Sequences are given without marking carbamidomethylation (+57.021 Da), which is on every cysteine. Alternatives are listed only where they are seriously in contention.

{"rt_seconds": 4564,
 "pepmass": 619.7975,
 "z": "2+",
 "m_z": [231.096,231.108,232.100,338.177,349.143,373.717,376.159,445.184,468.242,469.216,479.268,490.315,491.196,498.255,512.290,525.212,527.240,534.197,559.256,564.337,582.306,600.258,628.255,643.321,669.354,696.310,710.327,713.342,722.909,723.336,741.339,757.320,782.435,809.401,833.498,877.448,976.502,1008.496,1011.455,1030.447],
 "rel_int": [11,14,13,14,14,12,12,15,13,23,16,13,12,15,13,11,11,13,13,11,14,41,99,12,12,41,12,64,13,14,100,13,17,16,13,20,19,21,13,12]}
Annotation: y2 +PD at 231.096, y5 +PGL at 498.255, y9 at 976.502, b4 at 491.196, b5 +H at 628.255, b6 +L at 741.339, b9 +PGL at 1008.496, a5 at 600.258, a6 at 713.342
Putative peptide: MMLDHLPGLPD, firm
Formula: C54H87N13O16S2
Explained intensity: 46%
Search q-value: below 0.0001
Order not fixed by the main ion series: L3-D4, P7-L9, P10-D11

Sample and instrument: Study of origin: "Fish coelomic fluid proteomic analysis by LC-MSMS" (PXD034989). The peptides come from proteins digested with trypsin. The data come from timsTOF Pro.